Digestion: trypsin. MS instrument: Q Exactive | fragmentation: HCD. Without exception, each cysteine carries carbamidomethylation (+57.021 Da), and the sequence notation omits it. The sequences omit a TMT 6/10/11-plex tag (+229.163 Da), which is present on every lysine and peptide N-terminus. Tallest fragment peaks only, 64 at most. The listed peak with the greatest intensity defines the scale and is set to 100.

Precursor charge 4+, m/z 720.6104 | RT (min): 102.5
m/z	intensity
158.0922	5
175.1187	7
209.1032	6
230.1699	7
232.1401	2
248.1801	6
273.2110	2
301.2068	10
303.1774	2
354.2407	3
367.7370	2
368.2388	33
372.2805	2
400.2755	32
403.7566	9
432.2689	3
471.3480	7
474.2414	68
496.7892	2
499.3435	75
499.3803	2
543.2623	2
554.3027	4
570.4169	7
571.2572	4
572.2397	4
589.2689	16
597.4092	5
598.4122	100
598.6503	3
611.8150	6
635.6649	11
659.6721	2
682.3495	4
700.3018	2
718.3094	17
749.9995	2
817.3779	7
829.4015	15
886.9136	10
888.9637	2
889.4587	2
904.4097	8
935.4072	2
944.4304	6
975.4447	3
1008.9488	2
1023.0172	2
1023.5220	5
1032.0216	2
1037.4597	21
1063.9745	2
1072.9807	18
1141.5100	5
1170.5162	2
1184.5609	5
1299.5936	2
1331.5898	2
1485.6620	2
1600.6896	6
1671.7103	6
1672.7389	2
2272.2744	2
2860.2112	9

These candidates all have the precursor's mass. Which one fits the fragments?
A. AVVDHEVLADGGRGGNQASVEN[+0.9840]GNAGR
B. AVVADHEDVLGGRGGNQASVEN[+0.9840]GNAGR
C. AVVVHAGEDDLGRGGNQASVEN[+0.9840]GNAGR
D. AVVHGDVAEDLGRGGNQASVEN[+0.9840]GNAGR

C, namely AVVVHAGEDDLGRGGNQASVEN[+0.9840]GNAGR. Matches among the b and y ions: 16 for A, 16 for B, 30 for C and 20 for D.

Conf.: 0.99
Ion assignments:
mz,ion
175.1187,y1
232.1401,y2
303.1774,y3
474.2414,y5
589.2689,y6
718.3094,y7
817.3779,y8
904.4097,y9
975.4447,y10
1331.5898,y14
829.4015,y17(2+)
886.9136,y18(2+)
944.4304,y19(2+)
1008.9488,y20(2+)
1037.4597,y21(2+)
1072.9807,y22(2+)
1141.5100,y23(2+)
301.2068,b1
400.2755,b2
499.3435,b3
598.4122,b4
368.2388,b5(2+)
403.7566,b6(2+)
432.2689,b7(2+)
496.7892,b8(2+)
554.3027,b9(2+)
611.8150,b10(2+)
888.9637,b16(2+)
635.6649,b17(3+)
1032.0216,b19(2+)
158.0922,y1-17
572.2397,y6-17
700.3018,y7-18
1063.9745,y22-18(2+)
1023.0172,b19-18(2+)
273.2110,a1
372.2805,a2
471.3480,a3
570.4169,a4
209.1032,HA internal
230.1699,whole tag
889.4587,b16(2+)+i
1023.5220,b19-18(2+)+i